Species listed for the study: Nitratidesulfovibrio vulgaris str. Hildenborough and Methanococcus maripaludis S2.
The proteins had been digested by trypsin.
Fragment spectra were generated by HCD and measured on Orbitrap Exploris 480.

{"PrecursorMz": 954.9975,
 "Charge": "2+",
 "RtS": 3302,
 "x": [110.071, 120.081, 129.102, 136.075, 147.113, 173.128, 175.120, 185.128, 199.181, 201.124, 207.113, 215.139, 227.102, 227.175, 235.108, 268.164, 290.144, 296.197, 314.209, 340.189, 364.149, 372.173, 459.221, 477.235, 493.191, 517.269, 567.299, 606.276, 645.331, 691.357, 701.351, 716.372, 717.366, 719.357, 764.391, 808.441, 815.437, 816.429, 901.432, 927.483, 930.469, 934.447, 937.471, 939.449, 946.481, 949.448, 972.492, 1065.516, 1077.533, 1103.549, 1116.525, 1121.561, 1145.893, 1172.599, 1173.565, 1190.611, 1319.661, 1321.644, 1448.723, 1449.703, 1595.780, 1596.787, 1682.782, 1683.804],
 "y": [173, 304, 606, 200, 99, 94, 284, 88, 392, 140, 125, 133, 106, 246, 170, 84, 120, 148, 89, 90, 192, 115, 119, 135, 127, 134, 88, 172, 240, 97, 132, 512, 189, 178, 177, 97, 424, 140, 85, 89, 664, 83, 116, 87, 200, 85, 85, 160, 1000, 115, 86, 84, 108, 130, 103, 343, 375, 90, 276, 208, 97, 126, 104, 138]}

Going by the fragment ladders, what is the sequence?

The 2+ precursor ion, m/z 954.9975, has neutral mass 1907.980 Da.

Start at 19.018 (water plus a proton) and follow the y series from the C-terminus:
y1 175.120: +156.102 = R
y2 290.144: +115.024 = D
y4 517.269: +227.125 = possibly A + R, or L/I + N, or Q + V
y5 645.331: +128.062 = Q
y6 716.372: +71.041 = A
y7 815.437: +99.065 = V
y8 930.469: +115.032 = D
y9 1077.533: +147.064 = F
y10 1190.611: +113.078 = L/I
y11 1319.661: +129.050 = E
y12 1448.723: +129.062 = E
y13 1595.780: +147.057 = F
From the final y ion to the full peptide (MH+): 313.21 = a stretch that the mass alone does not identify

With a proton (1.007) as the starting point, the b ladder from the N-terminus reads:
b2 227.175: +226.168 = possibly L/I + L/I
b3 314.209: +87.034 = S
b(n) 719.357: +405.148 = a stretch that the mass alone does not identify

The steps fix <226.168>SFEELFDVAQ<227.125>DR, where a mass stands for residues that they leave open. Leu and Ile weigh the same, so both are written L.

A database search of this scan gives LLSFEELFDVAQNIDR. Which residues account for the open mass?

226.168: LL, 226.168 by calculation
227.125: NI, 227.127 by calculation
Peptide mass: 1907.963 Da (calculated).

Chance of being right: 0.99
Peak labels: imm(F) 120.081 | int(LS-CO) 173.128 | y1 175.120 | a2 199.181 | int(LS) 201.124 | int(SF-CO) 207.113 | b2 227.175 | int(SF) 235.108 | y2 290.144 | b3-H2O 296.197 | b3 314.209 | int(SFE) 364.149 | int(LSFE) 477.235 | int(SFEE) 493.191 | y4 517.269 | y5 645.331 | b6-H2O 701.351 | y6 716.372 | b6 719.357 | y7 815.437 | y8 930.469 | parent-NH3^2 946.481 | y9 1077.533 | y10-H2O 1172.599 | y10 1190.611 | y11 1319.661 | y12 1448.723 | y13 1595.780 | y13+i 1596.787 | y14 1682.782